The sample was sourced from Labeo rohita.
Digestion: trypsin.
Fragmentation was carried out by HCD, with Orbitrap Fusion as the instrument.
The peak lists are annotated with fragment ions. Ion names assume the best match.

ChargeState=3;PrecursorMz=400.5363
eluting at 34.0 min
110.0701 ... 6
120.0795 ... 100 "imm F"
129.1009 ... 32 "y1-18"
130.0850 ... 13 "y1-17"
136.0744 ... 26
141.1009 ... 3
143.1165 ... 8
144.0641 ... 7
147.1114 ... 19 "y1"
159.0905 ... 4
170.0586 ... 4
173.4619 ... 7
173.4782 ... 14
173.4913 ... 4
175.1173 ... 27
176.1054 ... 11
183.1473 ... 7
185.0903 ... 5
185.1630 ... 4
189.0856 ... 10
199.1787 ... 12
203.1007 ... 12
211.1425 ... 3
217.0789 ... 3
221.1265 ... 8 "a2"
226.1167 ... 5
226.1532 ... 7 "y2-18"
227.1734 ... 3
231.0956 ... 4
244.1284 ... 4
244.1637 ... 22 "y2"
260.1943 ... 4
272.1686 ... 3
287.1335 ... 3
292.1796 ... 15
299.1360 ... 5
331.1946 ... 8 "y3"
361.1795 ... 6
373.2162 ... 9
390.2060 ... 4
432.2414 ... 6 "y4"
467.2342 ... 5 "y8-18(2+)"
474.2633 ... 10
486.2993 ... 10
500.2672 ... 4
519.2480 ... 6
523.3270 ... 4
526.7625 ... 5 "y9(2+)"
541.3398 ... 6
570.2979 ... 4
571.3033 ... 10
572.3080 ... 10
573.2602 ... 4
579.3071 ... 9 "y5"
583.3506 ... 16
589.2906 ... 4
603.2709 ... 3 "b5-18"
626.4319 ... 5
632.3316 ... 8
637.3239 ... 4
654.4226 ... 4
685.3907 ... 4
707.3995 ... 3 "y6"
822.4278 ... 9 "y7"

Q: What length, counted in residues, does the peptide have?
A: It contains 10 residues.

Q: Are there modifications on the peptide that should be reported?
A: No.

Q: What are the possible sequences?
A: FTEDKFTSPK (0.99)

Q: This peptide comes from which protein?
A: Protein disulfide-isomerase (H4Q32_018388, A0ABQ8LC66), residues 277 to 286 (shared; other genes: 1).

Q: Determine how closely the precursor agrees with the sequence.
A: Theory gives m/z 400.5363; the error is then +0.1 ppm.

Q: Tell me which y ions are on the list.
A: y1, y2, y3, y4, y5, y6, y7 and y9.